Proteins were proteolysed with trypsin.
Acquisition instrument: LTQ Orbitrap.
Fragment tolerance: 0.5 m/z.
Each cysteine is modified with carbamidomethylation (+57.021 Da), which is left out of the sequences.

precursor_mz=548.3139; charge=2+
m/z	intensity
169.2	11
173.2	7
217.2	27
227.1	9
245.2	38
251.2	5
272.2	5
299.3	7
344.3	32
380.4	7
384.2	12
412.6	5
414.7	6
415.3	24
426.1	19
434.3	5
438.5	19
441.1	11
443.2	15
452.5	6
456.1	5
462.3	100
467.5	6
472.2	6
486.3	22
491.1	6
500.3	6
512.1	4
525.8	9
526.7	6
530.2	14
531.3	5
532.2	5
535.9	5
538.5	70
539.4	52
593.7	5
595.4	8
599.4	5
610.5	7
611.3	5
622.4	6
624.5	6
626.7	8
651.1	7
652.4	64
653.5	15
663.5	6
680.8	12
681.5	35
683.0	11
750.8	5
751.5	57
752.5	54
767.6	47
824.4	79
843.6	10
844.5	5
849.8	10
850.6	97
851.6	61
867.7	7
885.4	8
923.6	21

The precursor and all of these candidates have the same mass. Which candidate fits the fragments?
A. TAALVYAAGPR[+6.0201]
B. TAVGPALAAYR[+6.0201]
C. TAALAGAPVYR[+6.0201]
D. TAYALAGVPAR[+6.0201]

Option B: TAVGPALAAYR[+6.0201]. Matches among the b and y ions: 4 for A, 16 for B, 8 for C and 5 for D.

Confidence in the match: 99%
Ion assignments:
| m/z | ion |
|---|---|
| 344.3 | y2 |
| 415.3 | y3 |
| 486.3 | y4 |
| 599.4 | y5 |
| 767.6 | y7 |
| 384.2 | y7++ |
| 824.4 | y8 |
| 923.6 | y9 |
| 462.3 | y9++ |
| 173.2 | b2 |
| 272.2 | b3 |
| 610.5 | b7 |
| 681.5 | b8 |
| 663.5 | b8-H2O |